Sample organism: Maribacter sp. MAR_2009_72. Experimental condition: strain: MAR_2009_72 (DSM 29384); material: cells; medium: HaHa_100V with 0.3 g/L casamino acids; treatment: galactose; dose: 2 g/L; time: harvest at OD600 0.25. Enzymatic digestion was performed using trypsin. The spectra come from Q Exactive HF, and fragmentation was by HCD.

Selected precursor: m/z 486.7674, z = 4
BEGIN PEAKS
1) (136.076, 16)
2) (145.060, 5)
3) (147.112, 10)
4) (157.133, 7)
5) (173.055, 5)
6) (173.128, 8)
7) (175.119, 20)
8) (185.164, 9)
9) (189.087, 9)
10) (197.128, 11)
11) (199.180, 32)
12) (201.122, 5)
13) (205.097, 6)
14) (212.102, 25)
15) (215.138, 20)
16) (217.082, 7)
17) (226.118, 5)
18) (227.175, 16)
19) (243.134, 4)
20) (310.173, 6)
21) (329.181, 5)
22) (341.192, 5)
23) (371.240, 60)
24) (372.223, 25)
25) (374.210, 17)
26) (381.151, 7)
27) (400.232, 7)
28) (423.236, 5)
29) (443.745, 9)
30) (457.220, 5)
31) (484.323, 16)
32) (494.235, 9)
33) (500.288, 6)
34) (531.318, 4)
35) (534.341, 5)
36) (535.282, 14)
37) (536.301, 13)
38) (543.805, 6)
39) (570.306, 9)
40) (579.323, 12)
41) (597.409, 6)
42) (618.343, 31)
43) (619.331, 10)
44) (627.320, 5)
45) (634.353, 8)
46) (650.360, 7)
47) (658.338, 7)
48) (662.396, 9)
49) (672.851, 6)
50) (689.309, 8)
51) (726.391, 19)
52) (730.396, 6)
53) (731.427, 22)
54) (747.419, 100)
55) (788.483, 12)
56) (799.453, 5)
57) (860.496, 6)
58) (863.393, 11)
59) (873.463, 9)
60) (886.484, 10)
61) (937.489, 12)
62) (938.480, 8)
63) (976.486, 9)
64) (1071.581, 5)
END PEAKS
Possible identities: {"FGVIHYGVPNIPSRYPK": 0.90}
Mods: none
Molecular formula: C93H138N24O22
Calculated monoisotopic mass: 1943.0418 Da
Bond coverage: 6 of 16
Order not fixed by the main ion series: F1-G2, V3-V8, P9-N10, S13-P16
Labelled peaks: 147.112 (y1 +K); 650.360 (y5); 747.419 (y6 +P); 374.210 (y6 2+); 860.496 (y7 +I); 1071.581 (y9 +PN); 536.301 (y9 2+); 205.097 (b2 +FG); 873.463 (b8); 730.396 (y6-NH3); 341.192 (int. PSR); 457.220 (int. HYGV); 136.076 (imm. Y)
Probable second peptide in the scan: ENHLPTGNLIPVR/3 at m/z 487.27, with 175.119 (y1); 371.240 (y3); 381.151 (b3); 484.323 (y4); 494.235 (b4); 597.409 (y5); 863.393 (b8); 976.486 (b9)